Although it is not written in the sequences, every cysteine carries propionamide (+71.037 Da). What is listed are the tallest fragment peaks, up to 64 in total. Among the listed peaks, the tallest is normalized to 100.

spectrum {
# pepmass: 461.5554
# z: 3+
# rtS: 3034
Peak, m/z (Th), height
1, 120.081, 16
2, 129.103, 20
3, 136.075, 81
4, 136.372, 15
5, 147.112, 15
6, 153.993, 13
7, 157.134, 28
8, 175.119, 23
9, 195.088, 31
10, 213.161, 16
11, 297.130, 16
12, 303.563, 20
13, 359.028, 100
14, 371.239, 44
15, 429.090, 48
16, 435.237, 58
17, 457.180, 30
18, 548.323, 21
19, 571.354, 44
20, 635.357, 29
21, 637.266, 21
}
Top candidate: GHFDYQSLLM[Oxidation]R - very high, 99%
Modified residues: oxidation on M10
Precursor mass error: -0.4 ppm
Cleavages seen: 6 of 10
Order not fixed by the main ion series: G1-H2, F3-D4, Y5-Q6, L9-M10
Matched peaks:
- 120.081: immonium F
- 136.075: immonium Y
- 175.119: y1
- 195.088: b2
- 371.239: y3-CH4SO
- 435.237: y3
- 457.180: b4
- 548.323: y4
- 571.354: y5-CH4SO
- 635.357: y5

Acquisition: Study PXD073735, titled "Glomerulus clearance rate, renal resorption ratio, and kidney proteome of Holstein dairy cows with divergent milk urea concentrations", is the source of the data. The sample was taken from Bos taurus. Sample conditions: strain: German Holstein; material: kidney cortex and medulla; medium: total mixed ration, 15% crude protein. Proteolytic enzyme: trypsin. For these measurements the instrument was Q Exactive HF.